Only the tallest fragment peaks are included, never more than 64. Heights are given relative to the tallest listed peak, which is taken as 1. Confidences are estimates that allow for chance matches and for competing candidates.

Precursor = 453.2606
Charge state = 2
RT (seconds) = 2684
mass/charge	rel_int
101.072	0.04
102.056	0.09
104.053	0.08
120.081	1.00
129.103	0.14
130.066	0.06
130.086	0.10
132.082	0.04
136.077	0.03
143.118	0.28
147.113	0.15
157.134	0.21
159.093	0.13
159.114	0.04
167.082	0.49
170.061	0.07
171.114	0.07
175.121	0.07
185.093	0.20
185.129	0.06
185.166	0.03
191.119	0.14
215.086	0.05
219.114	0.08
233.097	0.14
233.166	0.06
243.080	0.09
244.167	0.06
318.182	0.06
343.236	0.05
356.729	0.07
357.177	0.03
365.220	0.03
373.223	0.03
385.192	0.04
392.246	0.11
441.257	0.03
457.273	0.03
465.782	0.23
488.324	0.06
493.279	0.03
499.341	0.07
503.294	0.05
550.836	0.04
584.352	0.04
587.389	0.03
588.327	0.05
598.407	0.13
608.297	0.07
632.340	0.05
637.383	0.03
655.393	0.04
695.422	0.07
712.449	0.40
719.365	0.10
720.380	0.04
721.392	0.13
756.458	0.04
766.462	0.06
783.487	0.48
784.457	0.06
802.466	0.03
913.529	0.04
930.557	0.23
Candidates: {"ALLDQFAK": "75%"}
Neutral mass: 904.507 Da
Peaks accounted for: 147.113 (y1), 365.220 (y3), 493.279 (y4), 721.392 (y6), 185.129 (b2), 129.103 (y1-H2O), 130.086 (y1-NH3), 157.134 (a2), 357.177 (int. LDQ), 101.072 (imm. Q), 120.081 (imm. F)

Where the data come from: Organism(s): Saccharomyces cerevisiae. Sample conditions: material: mitochondria; genotype: wild type; method: Orbitrap Exploris 480, DDA positive mode. The protease used was trypsin. Fragmentation mode: HCD.